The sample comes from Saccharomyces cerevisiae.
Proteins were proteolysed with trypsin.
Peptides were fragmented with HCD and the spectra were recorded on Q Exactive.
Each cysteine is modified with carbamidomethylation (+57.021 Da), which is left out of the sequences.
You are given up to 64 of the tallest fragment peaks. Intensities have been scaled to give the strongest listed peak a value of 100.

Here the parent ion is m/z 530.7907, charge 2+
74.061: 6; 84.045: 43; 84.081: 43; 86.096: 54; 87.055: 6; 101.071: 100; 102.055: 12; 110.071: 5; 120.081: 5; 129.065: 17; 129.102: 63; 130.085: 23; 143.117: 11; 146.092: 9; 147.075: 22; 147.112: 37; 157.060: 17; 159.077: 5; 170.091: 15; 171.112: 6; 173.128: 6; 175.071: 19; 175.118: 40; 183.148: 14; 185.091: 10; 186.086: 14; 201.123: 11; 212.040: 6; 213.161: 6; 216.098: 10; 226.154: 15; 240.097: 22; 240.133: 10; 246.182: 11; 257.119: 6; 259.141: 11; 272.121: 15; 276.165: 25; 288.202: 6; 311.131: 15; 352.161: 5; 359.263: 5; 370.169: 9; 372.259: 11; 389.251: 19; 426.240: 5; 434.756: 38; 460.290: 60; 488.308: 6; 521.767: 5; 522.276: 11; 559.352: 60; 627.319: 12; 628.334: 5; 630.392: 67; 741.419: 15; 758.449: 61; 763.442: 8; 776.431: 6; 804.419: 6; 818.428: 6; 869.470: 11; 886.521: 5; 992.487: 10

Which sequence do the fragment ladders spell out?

Precursor at m/z 530.7907 and 2+, hence neutral mass 1059.567 Da.

Starting from water plus a proton (19.018), the y series reads from the C-terminus:
y1 175.118: +156.100 = R
y2 276.165: +101.047 = T
y3 389.251: +113.086 = L/I
y4 460.290: +71.039 = A
y5 559.352: +99.062 = V
y6 630.392: +71.040 = A
y7 758.449: +128.057 = Q
y8 886.521: +128.072 = Q
From: last y ion; to: whole peptide (MH+); difference: 174.05 = maybe S + S

What the steps support is [174.05 Da]QQAVALTR; they leave the rest open. Each L may be isoleucine.

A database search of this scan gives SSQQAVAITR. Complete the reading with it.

- SS: calculated 174.064, observed 174.05
Calculated mass 1059.567 Da; observed 1059.567 Da.

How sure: firm
Fragment annotation: y1 (175.118); y2 (276.165); y3 (389.251); y4 (460.290); y5 (559.352); y6 (630.392); y7 (758.449); y8 (886.521); b2 (175.071); y2-17 (259.141); y7-17 (741.419); y8-17 (869.470); y8-18^2 (434.756); b2-18 (157.060); a2 (147.075); parent-17^2 (522.276); internal AV-28 (143.117); internal AV (171.112); internal SQ (216.098); immonium T (74.061); immonium Q-17 (84.045); immonium L/I (86.096); immonium Q (101.071)